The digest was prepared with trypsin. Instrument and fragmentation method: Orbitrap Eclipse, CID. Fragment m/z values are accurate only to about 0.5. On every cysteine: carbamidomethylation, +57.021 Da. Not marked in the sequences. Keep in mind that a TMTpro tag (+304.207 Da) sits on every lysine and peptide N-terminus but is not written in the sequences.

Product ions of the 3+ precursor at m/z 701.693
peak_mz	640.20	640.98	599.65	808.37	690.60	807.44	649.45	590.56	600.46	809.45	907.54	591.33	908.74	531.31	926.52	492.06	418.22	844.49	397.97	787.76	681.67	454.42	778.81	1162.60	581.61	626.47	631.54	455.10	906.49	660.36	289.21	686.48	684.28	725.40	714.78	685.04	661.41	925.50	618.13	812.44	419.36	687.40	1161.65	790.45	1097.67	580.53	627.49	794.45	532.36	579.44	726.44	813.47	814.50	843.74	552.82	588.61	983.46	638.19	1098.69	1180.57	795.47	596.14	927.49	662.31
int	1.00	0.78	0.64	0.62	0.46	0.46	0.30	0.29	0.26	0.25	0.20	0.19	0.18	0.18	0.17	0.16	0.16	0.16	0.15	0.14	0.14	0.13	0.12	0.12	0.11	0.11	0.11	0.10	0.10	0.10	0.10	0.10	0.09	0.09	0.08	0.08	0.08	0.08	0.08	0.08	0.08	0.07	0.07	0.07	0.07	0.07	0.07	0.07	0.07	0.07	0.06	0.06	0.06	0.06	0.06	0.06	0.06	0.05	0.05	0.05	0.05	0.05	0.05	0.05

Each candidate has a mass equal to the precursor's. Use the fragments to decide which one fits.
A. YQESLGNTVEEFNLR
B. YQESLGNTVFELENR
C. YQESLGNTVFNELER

Candidate B: YQESLGNTVFELENR. Matched b and y ions by option: 6 for A, 10 for B and 7 for C.

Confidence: near certain, 99%
Peak identities:
  640.20 b9-H2O++
  599.65 b8++
  807.44 y6+
  907.54 b5-H2O+
  531.31 y4+
  418.22 y3+
  906.49 y7+
  660.36 y5+
  289.21 y2+
  725.40 b3+
  925.50 b5+
  812.44 b4+
  1161.65 y10-NH3+
  790.45 y6-NH3+
  794.45 b4-H2O+
  532.36 y4+ M+1
  579.44 b2-NH3+
  843.74 b12++
  1180.57 b8-NH3+